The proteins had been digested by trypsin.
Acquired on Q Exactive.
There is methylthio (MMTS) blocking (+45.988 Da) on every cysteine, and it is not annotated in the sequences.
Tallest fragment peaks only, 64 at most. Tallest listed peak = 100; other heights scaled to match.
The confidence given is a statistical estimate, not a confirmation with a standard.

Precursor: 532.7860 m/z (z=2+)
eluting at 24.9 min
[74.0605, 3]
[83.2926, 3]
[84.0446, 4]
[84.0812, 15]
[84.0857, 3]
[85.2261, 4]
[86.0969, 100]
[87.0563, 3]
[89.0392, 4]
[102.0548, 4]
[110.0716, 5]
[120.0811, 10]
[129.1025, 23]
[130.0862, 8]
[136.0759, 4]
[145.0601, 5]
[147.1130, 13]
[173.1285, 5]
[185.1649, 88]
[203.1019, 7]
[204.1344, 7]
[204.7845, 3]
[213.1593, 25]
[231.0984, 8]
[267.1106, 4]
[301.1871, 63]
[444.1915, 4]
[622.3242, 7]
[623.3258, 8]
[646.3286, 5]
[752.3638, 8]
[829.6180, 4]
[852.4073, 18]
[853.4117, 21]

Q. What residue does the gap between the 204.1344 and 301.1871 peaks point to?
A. Gap 97.0527: proline (P), residue mass 97.0528.

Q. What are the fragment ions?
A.
74.0605,imm T
84.0446,imm E-18
84.0812,imm K-17
86.0969,imm L/I
102.0548,imm E
120.0811,imm F
129.1025,y1-18
130.0862,y1-17
147.1130,y1
185.1649,a2
203.1019,TE-28 internal
204.1344,y2
213.1593,b2
231.0984,TE internal
301.1871,y3
622.3242,y6
852.4073,y8

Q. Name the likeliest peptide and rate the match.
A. VITESSFPGK [0.99]

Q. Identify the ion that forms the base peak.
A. The signal at m/z 86.0969 is annotated imm L/I: the immonium ion of leucine or isoleucine.

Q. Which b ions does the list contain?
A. b2.

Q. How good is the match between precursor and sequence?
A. The deviation from the calculated m/z of 532.7848 is +2.3 ppm.